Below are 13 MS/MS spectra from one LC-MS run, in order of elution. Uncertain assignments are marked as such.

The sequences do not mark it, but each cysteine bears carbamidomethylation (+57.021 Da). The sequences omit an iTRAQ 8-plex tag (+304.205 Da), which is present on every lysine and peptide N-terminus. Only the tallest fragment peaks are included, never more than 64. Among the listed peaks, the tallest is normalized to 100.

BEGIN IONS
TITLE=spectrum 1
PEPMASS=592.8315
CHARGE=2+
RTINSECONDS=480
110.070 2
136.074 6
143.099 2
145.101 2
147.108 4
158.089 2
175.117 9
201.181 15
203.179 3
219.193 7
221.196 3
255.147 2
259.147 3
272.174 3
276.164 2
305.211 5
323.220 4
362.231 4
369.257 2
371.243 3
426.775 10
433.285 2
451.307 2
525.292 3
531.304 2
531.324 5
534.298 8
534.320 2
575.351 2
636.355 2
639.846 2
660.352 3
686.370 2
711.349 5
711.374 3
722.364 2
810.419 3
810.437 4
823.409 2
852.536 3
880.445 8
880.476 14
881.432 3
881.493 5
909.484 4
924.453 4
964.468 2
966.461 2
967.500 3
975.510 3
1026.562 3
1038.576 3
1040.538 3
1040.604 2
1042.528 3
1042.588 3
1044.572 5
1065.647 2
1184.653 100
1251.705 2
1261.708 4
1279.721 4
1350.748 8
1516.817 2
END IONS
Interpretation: GYEGVVTR
Confidence in the match: 0.90
Runners-up: nothing close
Modifications: only the fixed ones
Explained intensity: 46%
Order taken from the database: none
Fragment ions:
136.074: Imm-Y
158.089: y1-NH3
175.117: y1
276.164: y2
305.211: whole tag
362.231: b1
525.292: b2
531.324: y5
660.352: y6
711.349: b4
810.437: b5
823.409: y7
881.493: a6
909.484: b6
1184.653: precursor

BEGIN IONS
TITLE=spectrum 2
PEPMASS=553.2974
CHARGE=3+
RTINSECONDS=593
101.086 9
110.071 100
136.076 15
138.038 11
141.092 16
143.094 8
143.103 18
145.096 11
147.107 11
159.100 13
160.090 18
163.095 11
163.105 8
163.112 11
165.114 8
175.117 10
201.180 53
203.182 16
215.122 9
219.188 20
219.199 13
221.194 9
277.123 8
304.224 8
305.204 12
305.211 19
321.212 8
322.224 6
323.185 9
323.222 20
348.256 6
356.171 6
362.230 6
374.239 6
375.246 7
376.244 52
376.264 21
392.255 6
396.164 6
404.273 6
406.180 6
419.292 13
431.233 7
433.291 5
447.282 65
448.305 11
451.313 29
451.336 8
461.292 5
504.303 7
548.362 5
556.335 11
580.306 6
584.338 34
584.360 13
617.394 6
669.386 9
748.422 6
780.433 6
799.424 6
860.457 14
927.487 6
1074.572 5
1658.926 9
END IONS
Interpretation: AAHFEESMK
Confidence in the match: 0.99
Runners-up: nothing close
Modifications: only the fixed ones
Explained intensity: 40%
Order taken from the database: S7-M8
Fragment ions:
110.071: Imm-H
305.211: whole tag
348.256: a1
376.244: b1
419.292: a2
447.282: b2
451.313: y1
556.335: a3
584.338: b3
669.386: y3
780.433: y4-H2O
860.457: b5
927.487: y5

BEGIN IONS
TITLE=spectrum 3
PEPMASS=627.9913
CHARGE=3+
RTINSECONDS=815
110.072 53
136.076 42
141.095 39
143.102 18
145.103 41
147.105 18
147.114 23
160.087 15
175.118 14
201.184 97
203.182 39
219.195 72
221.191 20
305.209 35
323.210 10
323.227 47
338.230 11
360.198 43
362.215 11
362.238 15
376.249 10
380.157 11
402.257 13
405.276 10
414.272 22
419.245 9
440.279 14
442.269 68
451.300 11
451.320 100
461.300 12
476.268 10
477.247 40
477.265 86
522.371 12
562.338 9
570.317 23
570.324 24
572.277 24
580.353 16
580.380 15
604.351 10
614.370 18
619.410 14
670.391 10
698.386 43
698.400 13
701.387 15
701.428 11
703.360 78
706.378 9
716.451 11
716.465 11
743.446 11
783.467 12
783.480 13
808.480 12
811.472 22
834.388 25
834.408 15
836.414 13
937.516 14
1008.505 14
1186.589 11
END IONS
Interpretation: GDPEMISM[+15.9949]SYK
Confidence in the match: 0.98
Runners-up: nothing close
Modifications: oxidation on M8
Explained intensity: 23%
Order taken from the database: P3-E4, I6-S9
Fragment ions:
136.076: Imm-Y
362.238: b1
451.320: y1
477.265: b2
614.370: y2
703.360: b4
834.388: b5

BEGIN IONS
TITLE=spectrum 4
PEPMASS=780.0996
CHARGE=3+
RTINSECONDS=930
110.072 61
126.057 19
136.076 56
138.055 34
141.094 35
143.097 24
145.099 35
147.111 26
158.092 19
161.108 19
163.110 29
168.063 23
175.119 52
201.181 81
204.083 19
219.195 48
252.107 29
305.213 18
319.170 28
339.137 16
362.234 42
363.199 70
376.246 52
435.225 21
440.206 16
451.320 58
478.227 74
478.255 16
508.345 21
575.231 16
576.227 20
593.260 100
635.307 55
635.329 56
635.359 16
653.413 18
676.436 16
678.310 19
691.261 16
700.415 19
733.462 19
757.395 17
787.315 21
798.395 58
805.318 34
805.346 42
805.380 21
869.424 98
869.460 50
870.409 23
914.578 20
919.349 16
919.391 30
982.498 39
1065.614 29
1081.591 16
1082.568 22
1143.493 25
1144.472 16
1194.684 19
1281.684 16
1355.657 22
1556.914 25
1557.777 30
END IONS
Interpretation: GPIQLTHNYNYGPAGK
Confidence in the match: 0.90
Runners-up: nothing close
Modifications: only the fixed ones
Explained intensity: 15%
Order taken from the database: P2-T6, H7-Y11, P13-A14
Fragment ions:
110.072: Imm-H
136.076: Imm-Y
305.213: whole tag
362.234: b1
451.320: y1
508.345: y2
676.436: y4
733.462: y5
914.578: b6

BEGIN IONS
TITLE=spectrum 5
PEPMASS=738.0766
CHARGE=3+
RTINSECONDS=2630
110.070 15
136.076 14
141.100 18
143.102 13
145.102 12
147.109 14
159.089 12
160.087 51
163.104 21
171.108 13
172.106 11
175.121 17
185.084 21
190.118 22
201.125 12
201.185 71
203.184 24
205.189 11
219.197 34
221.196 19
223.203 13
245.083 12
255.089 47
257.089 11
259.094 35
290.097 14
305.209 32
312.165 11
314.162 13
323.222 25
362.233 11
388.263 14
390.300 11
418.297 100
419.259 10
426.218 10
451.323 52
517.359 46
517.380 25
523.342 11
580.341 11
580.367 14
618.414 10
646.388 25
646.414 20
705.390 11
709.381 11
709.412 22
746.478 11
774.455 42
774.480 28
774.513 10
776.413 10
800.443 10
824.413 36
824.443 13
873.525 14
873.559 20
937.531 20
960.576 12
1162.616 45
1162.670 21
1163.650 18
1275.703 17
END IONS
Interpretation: LVEQVSSDIIDEEK
Confidence in the match: 0.99
Runners-up: nothing close
Modifications: only the fixed ones
Explained intensity: 32%
Order taken from the database: S7-D8
Fragment ions:
390.300: a1
418.297: b1
451.323: y1
517.359: b2
580.367: y2
618.414: a3
646.414: b3
709.412: y3
746.478: a4
774.455: b4
824.443: y4
873.525: b5
937.531: y5
960.576: b6
1162.616: b8
1275.703: b9

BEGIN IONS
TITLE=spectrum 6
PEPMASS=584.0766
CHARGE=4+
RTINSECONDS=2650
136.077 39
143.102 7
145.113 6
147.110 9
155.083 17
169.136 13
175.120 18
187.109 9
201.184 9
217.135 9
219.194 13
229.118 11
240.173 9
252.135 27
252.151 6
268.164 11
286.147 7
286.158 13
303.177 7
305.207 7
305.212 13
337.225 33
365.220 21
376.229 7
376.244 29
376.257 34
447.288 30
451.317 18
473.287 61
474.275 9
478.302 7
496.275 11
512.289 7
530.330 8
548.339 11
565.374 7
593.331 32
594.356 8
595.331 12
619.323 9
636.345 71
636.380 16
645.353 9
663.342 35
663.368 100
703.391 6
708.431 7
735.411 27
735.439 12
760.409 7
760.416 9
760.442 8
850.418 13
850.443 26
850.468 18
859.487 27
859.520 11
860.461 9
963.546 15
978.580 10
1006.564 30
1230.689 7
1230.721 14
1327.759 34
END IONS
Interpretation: AATDPVFPPGIIDVYGIQR
Confidence in the match: 0.99
Runners-up: nothing close
Modifications: only the fixed ones
Explained intensity: 63%
Order taken from the database: P9-I12, G16-I17
Fragment ions:
136.077: Imm-Y
155.083: internal-PG
175.120: y1
229.118: internal-ID
252.135: internal-PPG
286.147: y2-NH3
303.177: y2
305.212: whole tag
365.220: internal-PPGI
376.244: b1
447.288: b2
473.287: y4
478.302: internal-PPGII
496.275: internal-PGIID
530.330: b3-H2O
548.339: b3
593.331: internal-PPGIID
595.331: internal-PVFPPG
619.323: y5-NH3
636.345: y5
645.353: b4-H2O
663.368: b4
735.411: y6
760.416: b5
850.443: y7
859.487: b6
1006.564: b7
1230.689: y11
1327.759: y12

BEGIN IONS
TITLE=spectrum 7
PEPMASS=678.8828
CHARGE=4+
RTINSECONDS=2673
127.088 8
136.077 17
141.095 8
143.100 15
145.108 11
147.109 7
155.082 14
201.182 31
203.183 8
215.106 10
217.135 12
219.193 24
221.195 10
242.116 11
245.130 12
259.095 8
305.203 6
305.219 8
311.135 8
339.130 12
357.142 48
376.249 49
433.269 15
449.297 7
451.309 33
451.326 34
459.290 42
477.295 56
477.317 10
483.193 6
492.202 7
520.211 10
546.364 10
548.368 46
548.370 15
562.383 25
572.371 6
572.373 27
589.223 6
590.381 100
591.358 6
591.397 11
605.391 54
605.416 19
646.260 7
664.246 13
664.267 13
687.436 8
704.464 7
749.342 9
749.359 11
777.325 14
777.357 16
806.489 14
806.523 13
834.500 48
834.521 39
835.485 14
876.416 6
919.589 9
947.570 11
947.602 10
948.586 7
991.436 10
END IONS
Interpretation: ATLPFIPGSDYSGIVDAVGPK
Confidence in the match: 0.99
Runners-up: nothing close
Modifications: only the fixed ones
Explained intensity: 50%
Order taken from the database: P7-A17
Fragment ions:
127.088: internal-PG-CO
136.077: Imm-Y
155.082: internal-PG
217.135: internal-PF-CO
245.130: internal-PF
357.142: internal-PGSD
376.249: b1
449.297: a2
451.326: y1
459.290: b2-H2O
477.295: b2
548.370: y2
562.383: a3
572.371: b3-H2O
590.381: b3
605.391: y3
687.436: b4
704.464: y4
834.500: b5
919.589: a6
947.602: b6

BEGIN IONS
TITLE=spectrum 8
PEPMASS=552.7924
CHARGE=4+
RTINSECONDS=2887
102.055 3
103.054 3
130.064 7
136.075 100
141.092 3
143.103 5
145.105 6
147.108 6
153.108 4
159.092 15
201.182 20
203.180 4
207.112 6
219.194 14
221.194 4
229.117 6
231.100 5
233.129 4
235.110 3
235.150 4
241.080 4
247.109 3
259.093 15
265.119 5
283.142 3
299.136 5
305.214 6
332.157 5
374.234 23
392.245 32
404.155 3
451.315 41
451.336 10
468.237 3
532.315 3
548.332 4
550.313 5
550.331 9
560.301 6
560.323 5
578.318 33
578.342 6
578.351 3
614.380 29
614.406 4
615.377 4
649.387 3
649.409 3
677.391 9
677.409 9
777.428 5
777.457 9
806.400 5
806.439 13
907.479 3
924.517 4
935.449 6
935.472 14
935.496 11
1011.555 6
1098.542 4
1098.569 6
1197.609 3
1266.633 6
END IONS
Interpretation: SWVEEYVSFYYK
Confidence in the match: 0.99
Runners-up: nothing close
Modifications: only the fixed ones
Explained intensity: 62%
Order taken from the database: none
Fragment ions:
102.055: Imm-E
136.075: Imm-Y
159.092: Imm-W
207.112: internal-SF-CO
229.117: internal-VE
235.110: internal-SF
241.080: internal-EE-H2O
259.093: internal-EE
305.214: whole tag
392.245: b1
451.315: y1
550.331: a2
560.323: b2-H2O
578.318: b2
614.380: y2
649.387: a3
677.391: b3
777.457: y3
806.439: b4
907.479: y4-NH3
924.517: y4
935.472: b5
1011.555: y5
1098.542: b6
1197.609: b7
1266.633: b8-H2O

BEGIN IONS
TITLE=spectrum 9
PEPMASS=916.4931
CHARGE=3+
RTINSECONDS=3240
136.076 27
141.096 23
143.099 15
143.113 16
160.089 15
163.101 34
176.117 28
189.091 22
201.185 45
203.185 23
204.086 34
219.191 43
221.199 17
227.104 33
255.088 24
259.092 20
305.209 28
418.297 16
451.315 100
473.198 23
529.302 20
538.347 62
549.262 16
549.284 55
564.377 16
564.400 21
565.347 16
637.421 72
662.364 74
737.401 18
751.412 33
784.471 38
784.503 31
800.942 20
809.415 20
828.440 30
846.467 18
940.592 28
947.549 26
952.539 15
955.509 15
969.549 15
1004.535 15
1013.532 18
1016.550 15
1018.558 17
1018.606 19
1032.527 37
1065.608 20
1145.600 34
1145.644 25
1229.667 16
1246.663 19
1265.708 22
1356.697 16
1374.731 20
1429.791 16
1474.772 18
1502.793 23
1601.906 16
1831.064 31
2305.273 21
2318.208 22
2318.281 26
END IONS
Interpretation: QDLPSWLTQQDLAYFVSK
Confidence in the match: 0.90
Runners-up: nothing close
Modifications: only the fixed ones
Explained intensity: 30%
Order taken from the database: Q1-T8, Q10-L12
Fragment ions:
136.076: Imm-Y
305.209: whole tag
451.315: y1
473.198: internal-TQQD
538.347: y2
637.421: y3
784.471: y4
828.440: b5-NH3
947.549: y5
1013.532: b6-H2O
1018.606: y6
1229.667: y8-NH3
1356.697: b9-NH3
1374.731: y9
1502.793: y10

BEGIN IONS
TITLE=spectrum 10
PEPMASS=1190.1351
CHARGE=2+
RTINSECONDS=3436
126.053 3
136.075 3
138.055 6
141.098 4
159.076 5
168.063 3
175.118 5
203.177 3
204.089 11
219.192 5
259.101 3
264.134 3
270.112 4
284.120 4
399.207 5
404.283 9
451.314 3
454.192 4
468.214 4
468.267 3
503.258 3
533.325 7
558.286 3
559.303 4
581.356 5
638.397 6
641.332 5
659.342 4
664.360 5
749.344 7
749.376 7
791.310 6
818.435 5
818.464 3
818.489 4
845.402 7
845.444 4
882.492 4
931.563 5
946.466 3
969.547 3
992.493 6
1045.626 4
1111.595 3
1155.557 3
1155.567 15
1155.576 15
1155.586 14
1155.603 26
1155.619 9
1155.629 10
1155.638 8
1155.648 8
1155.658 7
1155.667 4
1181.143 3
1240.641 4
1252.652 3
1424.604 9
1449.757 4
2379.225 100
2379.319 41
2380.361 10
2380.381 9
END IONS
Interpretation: VELGDILLMVGGEPQSFDR
Confidence in the match: 0.70
Runners-up: VSTTCGGVGRDLHATLFQR (0.10)
Fragment ions (first sequence):
175.118: y1
404.283: b1
533.325: b2
749.344: y6
818.464: b5
1181.143: precursor-H2O++

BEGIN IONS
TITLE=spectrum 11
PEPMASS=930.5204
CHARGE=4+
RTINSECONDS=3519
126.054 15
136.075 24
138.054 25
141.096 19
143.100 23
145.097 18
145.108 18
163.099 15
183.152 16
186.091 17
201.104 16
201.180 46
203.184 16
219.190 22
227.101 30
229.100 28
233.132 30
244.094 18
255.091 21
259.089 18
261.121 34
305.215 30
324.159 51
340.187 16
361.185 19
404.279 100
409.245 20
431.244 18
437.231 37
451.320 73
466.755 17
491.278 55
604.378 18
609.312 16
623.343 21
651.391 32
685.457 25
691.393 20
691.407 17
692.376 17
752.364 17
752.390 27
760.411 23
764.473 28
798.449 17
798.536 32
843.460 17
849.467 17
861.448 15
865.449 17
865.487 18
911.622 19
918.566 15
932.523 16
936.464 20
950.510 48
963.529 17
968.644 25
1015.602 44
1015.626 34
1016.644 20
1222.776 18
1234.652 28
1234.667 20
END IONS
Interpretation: GELSSTAVNAPMVPPEIVSELAPYVVLAEK
Confidence in the match: 0.60
Runners-up: nothing close
Fragment ions:
136.075: Imm-Y
305.215: whole tag
340.187: internal-PEI
451.320: y1
491.278: b2
623.343: internal-PPEIVS
651.391: y3
691.393: b4
760.411: b5-H2O
764.473: y4
861.448: b6-H2O
950.510: b7
1234.652: b10
1234.667: y20-NH3++
Probable second peptide in the scan: VPIALLGAEVDQFLPPEQLK [z=3] - b4 685.457, b5 798.536, b6 911.622, b7 968.644

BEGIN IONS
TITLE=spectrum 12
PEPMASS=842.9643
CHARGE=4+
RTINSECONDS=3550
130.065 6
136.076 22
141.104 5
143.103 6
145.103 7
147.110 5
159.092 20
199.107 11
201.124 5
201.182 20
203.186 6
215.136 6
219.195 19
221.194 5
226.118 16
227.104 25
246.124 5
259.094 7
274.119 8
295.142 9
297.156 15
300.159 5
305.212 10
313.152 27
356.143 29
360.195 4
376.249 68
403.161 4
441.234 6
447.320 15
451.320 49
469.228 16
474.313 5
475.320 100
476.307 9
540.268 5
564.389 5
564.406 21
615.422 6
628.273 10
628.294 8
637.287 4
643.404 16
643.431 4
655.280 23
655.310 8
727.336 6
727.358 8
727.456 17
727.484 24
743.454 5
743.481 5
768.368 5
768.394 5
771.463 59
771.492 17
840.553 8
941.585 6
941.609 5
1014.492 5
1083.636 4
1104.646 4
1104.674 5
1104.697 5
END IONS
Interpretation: AVPAQPQSWEVPEELADLYTIYLK
Confidence in the match: 0.90
Runners-up: nothing close
Modifications: only the fixed ones
Explained intensity: 69%
Order taken from the database: P3-A4, P6-L18
Fragment ions:
136.076: Imm-Y
159.092: Imm-W
199.107: internal-PE-CO
226.118: internal-QP
227.104: internal-PE
246.124: internal-SW-CO
259.094: internal-EE
274.119: internal-SW
295.142: internal-PQS-H2O
297.156: internal-PAQ
300.159: internal-LAD
305.212: whole tag
313.152: internal-PQS
356.143: internal-PEE
376.249: b1
403.161: internal-SWE
447.320: a2
451.320: y1
469.228: internal-PEEL
475.320: b2
540.268: internal-PEELA
564.406: y2
628.273: internal-PQSWE
643.404: b4
727.456: y3
771.463: b5
840.553: y4
941.609: y5
1104.674: y6

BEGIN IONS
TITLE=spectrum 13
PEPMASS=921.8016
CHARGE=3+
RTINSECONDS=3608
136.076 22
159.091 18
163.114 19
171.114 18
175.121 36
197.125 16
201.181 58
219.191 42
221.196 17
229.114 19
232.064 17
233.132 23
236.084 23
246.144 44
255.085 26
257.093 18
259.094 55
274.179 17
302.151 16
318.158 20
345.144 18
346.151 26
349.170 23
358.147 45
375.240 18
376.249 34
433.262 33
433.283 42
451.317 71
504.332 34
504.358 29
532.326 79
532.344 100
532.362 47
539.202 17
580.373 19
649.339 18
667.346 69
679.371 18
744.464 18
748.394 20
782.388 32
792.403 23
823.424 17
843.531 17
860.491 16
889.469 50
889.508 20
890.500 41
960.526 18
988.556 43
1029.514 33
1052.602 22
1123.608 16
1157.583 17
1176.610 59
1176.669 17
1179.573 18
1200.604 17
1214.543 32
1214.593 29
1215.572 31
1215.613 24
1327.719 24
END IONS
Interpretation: AGVPMEVMGLM[+15.9949]LGEFVDEYTVR
Confidence in the match: 0.90
Runners-up: nothing close
Modifications: oxidation on M11
Explained intensity: 33%
Order taken from the database: P4-E6, M8-G9, L10-L12, G13-V16, E18-Y19, T20-V21
Fragment ions:
136.076: Imm-Y
175.121: y1
358.147: internal-PME
375.240: y3
376.249: b1
433.283: b2
504.358: a3
532.344: b3
649.339: y5-H2O
667.346: y5
782.388: y6
889.469: b6
988.556: b7
1176.610: b9
1214.593: y10

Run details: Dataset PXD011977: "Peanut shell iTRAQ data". Organism: Arachis hypogaea. Sample conditions: run type: fraction series; material: shell; extract: high-pH reversed-phase peptide fraction; itraq channels: mixed treatment conditions. Digestion: trypsin. Spectra from TripleTOF 5600.